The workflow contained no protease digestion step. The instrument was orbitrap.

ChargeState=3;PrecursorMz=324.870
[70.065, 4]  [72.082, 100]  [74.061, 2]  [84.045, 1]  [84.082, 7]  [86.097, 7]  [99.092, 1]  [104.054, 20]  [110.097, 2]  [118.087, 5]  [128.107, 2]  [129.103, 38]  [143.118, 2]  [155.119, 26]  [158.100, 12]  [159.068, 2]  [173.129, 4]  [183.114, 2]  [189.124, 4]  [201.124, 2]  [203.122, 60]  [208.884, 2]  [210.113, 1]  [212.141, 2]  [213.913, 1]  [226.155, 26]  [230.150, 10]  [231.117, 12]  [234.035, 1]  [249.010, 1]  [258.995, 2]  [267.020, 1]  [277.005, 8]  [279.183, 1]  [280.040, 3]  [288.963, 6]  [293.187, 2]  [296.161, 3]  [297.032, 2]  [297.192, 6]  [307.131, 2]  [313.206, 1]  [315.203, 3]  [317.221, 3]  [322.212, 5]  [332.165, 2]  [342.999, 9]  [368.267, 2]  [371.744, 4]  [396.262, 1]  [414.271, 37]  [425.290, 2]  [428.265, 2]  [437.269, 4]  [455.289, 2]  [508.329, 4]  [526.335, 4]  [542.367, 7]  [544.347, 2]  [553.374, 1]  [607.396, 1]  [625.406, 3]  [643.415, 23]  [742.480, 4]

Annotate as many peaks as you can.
{"118.09": "y1+ +V", "189.12": "y2+ +A", "317.22": "y3+ +K", "414.27": "y4+ +P", "542.37": "y5+ +K", "643.42": "y6+ +T", "322.21": "y6++", "742.48": "y7+ +V", "371.74": "y7++", "437.27": "y8++ +M", "231.12": "b2+ +VM", "428.27": "b8++", "396.26": "y4-H2O+", "625.41": "y6-H2O+", "313.21": "y6-H2O++", "203.12": "a2+", "173.13": "internal VT-CO", "183.11": "internal VT-H2O", "201.12": "internal VT", "212.14": "internal TK-H2O", "226.16": "internal KP", "230.15": "internal TK", "297.19": "internal PKA", "332.17": "internal MVT", "425.29": "internal KPKA", "70.07": "P immonium", "72.08": "V immonium", "74.06": "T immonium", "84.08": "K-NH3 immonium", "104.05": "M immonium"}

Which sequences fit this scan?
1) VMVTKPKAV - 99%

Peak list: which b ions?
b2 and b8.

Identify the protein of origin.
UV excision repair protein RAD23 homolog B (RAD23B, P54727), residues 72 to 80.

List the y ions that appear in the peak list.
y1, y2, y3, y4, y5, y6, y7 and y8.

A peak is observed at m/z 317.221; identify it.
m/z: 317.221 | Ion: y3+ | Description: the last 3 residues (KAV), charge 1+